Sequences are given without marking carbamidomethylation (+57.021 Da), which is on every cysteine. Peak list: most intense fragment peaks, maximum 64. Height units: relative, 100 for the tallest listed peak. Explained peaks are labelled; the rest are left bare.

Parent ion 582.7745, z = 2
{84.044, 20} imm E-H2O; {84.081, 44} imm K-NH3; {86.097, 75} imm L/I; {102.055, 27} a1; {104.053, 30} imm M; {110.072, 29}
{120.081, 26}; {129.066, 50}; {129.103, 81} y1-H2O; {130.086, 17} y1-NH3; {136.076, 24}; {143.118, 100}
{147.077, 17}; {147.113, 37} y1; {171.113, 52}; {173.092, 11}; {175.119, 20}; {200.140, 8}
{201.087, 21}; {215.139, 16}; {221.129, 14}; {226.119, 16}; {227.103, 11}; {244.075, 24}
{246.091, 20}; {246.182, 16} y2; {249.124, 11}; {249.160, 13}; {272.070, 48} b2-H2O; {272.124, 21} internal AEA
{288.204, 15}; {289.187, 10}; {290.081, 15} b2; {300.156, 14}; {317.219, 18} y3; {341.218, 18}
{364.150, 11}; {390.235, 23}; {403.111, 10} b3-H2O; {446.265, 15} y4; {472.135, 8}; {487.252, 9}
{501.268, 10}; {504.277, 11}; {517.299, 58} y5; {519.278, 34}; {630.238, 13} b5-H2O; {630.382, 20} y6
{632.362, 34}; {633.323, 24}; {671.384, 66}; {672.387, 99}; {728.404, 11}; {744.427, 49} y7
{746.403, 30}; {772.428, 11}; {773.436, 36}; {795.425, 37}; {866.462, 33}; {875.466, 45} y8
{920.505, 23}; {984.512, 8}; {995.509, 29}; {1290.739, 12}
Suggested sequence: ECMNIAEAVK (confident, 99%)
Molecular formula: C47H81N13O17S2
Precursor mass error: +2.5 ppm
Probable second peptide in the scan: AVEAYIETAAK, charge 2, m/z 583.31; its peaks: b2 171.113, y3 289.187, b3 300.156, y4 390.235, y5 519.278, y6 632.362, y7 795.425, y8 866.462, y9 995.509

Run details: Recorded for this sample: organism: Treponema phagedenis; material: cell pellet. Proteins were digested with trypsin. The experiment used Q Exactive as its mass spectrometer.